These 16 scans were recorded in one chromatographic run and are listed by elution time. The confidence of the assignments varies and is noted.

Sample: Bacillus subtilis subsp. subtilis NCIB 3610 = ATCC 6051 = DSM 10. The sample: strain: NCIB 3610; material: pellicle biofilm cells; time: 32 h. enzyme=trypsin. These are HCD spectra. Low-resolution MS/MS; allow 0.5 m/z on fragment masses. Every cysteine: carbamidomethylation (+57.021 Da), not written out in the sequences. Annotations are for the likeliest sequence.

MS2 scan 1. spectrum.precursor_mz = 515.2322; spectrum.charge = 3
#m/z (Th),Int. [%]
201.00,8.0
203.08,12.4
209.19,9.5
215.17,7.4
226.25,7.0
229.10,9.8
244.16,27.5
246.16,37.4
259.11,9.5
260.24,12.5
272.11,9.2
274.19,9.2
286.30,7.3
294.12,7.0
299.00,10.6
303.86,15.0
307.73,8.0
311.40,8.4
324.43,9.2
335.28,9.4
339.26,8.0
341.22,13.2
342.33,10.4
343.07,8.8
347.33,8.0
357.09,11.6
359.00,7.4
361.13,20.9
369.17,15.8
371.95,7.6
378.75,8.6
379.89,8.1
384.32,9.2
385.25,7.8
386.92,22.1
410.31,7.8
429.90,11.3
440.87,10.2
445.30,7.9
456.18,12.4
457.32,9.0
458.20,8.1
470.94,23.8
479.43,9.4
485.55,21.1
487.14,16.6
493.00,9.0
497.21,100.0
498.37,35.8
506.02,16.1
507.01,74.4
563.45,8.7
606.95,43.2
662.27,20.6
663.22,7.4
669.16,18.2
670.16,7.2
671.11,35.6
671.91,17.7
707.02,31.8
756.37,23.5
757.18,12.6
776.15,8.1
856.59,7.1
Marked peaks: 203.08 = b2, 361.13 = y3, 563.45 = y10^2+, 606.95 = y11^2+, 662.27 = y5-H2O or y12-H2O^2+, 671.11 = y12^2+, 707.02 = y13^2+
Assignment: MAESGTASEYRGER
Confidence: strong, 90%
Calculated mass: 1542.6733 Da
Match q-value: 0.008

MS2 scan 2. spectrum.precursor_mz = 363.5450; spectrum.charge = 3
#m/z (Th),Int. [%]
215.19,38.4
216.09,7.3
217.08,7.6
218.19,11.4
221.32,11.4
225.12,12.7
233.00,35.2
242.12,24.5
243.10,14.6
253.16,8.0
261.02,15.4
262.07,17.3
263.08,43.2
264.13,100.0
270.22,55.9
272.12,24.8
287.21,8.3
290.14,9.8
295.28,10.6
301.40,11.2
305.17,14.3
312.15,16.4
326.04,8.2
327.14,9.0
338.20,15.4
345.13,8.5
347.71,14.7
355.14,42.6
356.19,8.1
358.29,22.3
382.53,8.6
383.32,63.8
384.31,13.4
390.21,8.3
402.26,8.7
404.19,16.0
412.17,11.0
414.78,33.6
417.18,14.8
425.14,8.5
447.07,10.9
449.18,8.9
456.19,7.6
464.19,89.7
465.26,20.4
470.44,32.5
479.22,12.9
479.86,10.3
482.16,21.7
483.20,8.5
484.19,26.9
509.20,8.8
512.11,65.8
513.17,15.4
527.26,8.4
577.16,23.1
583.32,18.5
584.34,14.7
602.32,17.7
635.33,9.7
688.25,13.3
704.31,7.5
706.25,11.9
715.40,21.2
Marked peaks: none
Assignment: unidentified

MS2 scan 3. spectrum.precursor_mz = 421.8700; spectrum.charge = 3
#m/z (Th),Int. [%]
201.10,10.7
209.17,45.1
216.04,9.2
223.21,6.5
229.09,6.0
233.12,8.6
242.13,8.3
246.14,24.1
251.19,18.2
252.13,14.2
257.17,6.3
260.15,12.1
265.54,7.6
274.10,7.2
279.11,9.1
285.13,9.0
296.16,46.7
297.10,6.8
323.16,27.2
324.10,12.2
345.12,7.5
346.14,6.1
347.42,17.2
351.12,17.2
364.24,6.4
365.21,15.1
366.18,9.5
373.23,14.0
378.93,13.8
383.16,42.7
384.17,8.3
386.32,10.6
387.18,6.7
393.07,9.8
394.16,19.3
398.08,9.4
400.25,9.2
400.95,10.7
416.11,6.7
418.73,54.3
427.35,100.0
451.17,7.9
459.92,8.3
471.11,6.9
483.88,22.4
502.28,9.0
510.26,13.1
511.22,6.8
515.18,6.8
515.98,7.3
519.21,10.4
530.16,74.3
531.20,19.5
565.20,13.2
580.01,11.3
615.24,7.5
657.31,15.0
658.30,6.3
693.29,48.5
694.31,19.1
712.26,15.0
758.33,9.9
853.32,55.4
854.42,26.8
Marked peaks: 229.09 = y2-NH3, 246.14 = y2, 265.54 = y4^2+, 347.42 = y5^2+, 383.16 = y3, 384.17 = y3 isotope, 427.35 = y6^2+, 483.88 = y7^2+, 519.21 = y8^2+, 530.16 = y4, 531.20 = y4 isotope, 693.29 = y5, 694.31 = y5 isotope, 853.32 = y6, 854.42 = y6 isotope
Assignment: EPAICYFHAR
Confidence: very strong, 99%
Calculated mass: 1262.5866 Da
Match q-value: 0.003

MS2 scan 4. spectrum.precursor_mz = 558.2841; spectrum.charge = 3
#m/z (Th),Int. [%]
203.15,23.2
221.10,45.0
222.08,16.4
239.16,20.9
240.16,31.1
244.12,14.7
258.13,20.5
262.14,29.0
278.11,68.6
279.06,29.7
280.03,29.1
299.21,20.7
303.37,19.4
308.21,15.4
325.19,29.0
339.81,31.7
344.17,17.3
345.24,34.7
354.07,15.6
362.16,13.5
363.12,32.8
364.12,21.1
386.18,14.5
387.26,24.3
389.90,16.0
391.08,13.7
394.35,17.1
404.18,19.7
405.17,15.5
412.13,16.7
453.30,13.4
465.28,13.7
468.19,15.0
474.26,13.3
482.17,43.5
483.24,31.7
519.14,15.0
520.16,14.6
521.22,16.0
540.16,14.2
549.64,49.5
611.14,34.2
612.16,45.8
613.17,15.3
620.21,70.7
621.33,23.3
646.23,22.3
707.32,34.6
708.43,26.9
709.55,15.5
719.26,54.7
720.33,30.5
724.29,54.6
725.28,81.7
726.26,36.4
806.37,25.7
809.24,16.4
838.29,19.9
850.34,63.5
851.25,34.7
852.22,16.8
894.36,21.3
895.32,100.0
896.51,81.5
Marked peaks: 239.16 = b2-H2O, 258.13 = y2-H2O, 354.07 = b3, 386.18 = y3-H2O, 404.18 = y3, 412.13 = b7^2+, 519.14 = y4, 521.22 = b5-NH3, 612.16 = y10^2+, 620.21 = y5, 621.33 = y5 isotope, 719.26 = y6, 720.33 = y6 isotope, 724.29 = b6, 850.34 = y7, 851.25 = y7 isotope
Assignment: QKPPSWVMVTDQEK
Confidence: very strong, 99%
Calculated mass: 1671.8290 Da
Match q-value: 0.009

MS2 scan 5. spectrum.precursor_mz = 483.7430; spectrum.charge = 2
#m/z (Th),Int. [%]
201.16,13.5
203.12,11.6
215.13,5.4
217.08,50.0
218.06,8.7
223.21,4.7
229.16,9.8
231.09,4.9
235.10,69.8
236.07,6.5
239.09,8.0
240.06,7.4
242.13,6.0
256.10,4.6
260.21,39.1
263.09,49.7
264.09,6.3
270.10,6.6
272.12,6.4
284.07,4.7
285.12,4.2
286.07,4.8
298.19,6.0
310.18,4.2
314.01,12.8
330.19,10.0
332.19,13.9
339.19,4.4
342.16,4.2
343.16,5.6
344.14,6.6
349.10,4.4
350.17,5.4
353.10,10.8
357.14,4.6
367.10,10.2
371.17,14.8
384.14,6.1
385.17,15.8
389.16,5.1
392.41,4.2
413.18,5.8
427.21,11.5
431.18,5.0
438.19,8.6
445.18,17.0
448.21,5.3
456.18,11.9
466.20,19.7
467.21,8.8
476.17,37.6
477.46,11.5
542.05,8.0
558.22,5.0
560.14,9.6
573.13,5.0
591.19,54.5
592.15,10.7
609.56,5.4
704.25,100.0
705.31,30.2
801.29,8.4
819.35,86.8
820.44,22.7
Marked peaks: 235.10 = a2, 242.13 = y2-H2O, 260.21 = y2, 263.09 = b2, 371.17 = y3-H2O, 389.16 = y3, 476.17 = y4, 560.14 = b5-H2O, 591.19 = y5, 592.15 = y5 isotope, 704.25 = y6, 705.31 = y6 isotope, 801.29 = y7-H2O, 819.35 = y7
Assignment: FDLDSELK
Confidence: very strong, 98%
Calculated mass: 965.4706 Da
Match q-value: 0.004

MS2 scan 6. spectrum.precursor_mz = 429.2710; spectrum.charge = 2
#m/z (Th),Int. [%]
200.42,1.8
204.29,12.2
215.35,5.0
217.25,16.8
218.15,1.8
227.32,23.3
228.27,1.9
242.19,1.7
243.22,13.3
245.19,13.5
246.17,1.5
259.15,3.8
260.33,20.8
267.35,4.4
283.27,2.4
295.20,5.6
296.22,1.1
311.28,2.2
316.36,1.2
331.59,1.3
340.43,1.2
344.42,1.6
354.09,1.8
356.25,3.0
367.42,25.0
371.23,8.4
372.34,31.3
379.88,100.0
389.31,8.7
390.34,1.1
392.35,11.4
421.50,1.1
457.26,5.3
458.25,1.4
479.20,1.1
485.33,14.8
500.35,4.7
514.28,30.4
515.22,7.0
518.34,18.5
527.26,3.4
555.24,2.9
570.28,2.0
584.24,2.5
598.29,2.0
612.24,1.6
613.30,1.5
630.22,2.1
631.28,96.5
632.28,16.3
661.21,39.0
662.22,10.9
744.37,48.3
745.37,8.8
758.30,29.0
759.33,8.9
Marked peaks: 227.32 = b2, 243.22 = y2-NH3, 260.33 = y2, 371.23 = y3-H2O, 389.31 = y3, 390.34 = y3 isotope, 500.35 = y4-H2O, 518.34 = y4, 631.28 = y5, 632.28 = y5 isotope, 744.37 = y6, 745.37 = y6 isotope
Assignment: ILLEEIK
Confidence: weak, 55%
Other contenders: LILEELK (very weak, 25%)
The I/L forms fit the peaks equally well.

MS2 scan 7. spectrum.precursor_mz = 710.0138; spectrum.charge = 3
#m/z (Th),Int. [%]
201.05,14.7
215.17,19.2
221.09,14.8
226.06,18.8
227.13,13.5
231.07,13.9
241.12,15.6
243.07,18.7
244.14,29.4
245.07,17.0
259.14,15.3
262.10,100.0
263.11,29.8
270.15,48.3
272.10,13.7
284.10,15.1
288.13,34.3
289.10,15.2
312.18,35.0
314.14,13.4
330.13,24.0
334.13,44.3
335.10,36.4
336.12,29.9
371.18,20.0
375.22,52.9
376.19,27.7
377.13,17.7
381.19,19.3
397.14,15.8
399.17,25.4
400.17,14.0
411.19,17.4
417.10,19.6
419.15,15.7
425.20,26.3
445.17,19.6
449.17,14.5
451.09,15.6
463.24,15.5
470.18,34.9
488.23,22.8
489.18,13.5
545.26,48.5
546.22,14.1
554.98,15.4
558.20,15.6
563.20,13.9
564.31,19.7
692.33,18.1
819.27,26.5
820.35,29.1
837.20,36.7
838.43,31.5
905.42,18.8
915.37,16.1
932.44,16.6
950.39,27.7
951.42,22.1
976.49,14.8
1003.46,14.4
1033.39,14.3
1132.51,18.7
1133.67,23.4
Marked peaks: none
Assignment: none found

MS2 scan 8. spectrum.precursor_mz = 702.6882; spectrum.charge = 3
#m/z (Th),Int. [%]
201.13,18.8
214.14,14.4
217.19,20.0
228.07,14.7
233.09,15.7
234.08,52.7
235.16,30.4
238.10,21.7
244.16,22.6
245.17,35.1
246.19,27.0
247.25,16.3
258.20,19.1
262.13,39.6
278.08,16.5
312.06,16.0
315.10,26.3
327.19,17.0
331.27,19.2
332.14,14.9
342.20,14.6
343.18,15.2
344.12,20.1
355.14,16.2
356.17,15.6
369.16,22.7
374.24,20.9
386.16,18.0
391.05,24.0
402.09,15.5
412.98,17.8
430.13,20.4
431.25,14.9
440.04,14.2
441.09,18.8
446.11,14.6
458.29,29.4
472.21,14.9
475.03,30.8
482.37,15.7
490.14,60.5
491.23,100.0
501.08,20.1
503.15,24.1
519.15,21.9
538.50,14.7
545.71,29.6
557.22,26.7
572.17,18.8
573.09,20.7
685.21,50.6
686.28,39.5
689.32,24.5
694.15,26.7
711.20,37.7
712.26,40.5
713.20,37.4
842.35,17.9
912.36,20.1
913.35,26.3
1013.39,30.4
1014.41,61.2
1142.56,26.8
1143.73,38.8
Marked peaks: none
Assignment: unknown

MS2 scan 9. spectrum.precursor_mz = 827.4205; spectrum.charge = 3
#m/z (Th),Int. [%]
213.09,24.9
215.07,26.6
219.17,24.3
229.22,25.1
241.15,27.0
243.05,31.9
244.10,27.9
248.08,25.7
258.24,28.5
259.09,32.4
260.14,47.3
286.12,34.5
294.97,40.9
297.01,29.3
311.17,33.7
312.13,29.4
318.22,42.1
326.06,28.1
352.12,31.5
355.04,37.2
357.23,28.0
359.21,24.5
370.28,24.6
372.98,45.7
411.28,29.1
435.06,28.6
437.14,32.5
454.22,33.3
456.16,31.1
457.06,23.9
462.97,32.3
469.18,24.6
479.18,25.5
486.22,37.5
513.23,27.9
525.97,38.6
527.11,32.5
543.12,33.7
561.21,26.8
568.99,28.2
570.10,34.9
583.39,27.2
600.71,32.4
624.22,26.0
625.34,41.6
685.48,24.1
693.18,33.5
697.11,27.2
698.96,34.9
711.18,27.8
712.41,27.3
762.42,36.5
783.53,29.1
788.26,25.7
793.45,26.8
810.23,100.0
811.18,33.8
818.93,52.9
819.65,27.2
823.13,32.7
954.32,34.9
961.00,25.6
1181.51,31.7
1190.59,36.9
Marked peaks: none
Assignment: not identified

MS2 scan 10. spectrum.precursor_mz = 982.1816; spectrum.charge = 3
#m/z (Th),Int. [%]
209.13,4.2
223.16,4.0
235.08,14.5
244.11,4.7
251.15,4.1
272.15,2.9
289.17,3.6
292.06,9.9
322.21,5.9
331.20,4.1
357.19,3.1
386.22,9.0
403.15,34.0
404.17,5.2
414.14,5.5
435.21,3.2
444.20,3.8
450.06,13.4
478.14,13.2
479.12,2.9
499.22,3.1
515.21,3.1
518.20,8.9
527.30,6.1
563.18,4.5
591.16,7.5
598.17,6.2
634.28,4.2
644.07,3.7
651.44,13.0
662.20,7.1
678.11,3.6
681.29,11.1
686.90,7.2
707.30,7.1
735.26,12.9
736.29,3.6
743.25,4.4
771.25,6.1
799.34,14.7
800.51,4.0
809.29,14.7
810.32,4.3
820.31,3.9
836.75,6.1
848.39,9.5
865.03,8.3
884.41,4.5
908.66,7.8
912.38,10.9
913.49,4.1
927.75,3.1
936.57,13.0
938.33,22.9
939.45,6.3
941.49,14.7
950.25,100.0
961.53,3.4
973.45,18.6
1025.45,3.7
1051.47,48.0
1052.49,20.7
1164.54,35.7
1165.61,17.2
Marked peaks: none
Assignment: none found

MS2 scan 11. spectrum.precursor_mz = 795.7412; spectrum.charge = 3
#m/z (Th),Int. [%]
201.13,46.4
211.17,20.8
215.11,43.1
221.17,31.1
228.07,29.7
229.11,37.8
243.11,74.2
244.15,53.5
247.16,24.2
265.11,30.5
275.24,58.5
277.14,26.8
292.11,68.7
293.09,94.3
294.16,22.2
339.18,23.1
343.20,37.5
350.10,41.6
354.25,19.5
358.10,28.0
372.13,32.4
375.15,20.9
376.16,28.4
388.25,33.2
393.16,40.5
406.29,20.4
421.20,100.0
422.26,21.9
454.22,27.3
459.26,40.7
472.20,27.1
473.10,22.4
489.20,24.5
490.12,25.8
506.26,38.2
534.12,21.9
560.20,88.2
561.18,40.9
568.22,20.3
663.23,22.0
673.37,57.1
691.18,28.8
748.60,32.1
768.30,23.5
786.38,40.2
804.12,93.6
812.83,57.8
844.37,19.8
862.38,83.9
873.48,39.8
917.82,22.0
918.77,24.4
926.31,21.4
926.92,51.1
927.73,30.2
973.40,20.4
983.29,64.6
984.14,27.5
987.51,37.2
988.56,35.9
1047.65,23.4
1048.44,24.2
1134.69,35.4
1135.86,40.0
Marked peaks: 354.25 = b3-H2O, 812.83 = y15^2+, 862.38 = y16^2+, 926.31 = y17^2+, 1135.86 = y11 or b9
Assignment: NEKYQVPEFDSSTIKNISSAK
Confidence: weak, 50%

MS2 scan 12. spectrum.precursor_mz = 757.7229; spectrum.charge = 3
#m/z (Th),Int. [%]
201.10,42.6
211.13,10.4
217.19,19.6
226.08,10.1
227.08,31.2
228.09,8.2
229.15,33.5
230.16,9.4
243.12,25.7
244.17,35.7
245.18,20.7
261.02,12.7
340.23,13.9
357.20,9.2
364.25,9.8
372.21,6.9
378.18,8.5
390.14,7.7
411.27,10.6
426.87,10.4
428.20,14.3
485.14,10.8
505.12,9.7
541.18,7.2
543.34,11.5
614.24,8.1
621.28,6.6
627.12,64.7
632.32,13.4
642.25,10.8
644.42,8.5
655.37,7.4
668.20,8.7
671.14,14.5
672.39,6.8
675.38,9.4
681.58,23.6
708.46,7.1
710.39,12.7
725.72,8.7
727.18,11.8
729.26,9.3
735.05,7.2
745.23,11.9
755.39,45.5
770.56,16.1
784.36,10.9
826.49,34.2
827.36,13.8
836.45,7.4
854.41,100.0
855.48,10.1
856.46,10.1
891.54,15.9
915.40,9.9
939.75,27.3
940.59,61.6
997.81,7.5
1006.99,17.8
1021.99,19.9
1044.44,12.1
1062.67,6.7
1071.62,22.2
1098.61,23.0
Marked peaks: none
Assignment: no confident match

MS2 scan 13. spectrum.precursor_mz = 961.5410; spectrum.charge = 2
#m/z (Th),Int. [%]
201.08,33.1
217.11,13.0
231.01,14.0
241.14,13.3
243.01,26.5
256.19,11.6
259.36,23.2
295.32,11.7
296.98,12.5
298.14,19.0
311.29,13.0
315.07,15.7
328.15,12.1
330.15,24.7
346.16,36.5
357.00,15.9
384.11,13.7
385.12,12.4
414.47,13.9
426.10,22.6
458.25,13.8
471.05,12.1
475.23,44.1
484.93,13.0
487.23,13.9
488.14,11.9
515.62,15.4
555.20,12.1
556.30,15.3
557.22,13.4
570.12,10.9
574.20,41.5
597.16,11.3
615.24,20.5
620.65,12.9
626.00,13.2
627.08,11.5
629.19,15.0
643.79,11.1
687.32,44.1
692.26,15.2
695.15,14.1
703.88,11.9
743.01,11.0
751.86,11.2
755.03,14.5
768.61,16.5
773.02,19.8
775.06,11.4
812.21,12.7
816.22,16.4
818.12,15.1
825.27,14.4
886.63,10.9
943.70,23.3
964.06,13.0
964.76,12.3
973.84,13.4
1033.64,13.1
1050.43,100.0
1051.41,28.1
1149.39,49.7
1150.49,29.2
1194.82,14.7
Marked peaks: none
Assignment: no peptide assigned

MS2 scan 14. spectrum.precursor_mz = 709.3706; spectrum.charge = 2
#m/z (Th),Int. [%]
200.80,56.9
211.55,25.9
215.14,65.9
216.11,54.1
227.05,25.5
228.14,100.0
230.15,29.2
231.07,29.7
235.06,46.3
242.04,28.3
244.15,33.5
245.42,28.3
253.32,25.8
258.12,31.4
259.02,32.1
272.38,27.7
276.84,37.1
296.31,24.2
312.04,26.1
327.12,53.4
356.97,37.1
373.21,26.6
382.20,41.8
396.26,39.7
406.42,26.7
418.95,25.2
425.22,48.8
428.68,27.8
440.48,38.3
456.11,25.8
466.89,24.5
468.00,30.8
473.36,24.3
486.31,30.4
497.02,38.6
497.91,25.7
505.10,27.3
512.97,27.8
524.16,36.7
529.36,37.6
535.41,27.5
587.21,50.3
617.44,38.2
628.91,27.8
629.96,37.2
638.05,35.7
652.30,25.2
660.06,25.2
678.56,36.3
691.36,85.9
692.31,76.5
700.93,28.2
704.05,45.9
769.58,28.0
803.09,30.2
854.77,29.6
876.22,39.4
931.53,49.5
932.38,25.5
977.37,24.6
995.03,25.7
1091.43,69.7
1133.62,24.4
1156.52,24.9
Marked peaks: none
Assignment: not identified

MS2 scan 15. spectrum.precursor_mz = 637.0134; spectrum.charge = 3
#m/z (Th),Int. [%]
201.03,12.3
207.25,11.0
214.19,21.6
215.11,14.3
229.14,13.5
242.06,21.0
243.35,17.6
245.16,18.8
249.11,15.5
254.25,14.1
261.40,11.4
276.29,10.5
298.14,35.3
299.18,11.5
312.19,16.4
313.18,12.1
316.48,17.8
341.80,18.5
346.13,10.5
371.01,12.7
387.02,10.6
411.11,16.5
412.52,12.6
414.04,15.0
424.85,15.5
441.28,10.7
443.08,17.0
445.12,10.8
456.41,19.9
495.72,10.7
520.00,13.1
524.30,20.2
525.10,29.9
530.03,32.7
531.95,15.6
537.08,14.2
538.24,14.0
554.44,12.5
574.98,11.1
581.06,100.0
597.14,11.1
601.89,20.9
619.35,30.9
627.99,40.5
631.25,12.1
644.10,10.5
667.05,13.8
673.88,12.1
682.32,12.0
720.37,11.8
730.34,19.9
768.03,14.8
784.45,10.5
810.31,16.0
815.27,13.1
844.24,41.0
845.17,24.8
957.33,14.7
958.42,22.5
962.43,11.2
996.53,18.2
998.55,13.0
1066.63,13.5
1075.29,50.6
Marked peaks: none
Assignment: unidentified

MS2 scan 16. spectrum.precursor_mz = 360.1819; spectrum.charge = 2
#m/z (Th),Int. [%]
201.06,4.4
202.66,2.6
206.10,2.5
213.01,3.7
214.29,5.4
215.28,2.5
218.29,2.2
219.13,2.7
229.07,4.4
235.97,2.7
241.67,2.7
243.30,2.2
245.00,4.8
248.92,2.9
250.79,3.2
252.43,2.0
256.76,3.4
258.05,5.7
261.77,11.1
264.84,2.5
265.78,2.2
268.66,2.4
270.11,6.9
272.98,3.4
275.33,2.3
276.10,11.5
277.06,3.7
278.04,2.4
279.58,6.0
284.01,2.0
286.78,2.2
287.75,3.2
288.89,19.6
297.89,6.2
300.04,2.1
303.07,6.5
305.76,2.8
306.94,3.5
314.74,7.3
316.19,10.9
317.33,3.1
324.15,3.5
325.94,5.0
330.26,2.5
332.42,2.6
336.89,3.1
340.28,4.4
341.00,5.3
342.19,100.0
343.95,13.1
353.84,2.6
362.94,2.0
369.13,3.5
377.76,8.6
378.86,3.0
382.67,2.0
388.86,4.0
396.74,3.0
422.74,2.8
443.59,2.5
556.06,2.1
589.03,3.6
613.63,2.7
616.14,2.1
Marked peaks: none
Assignment: none found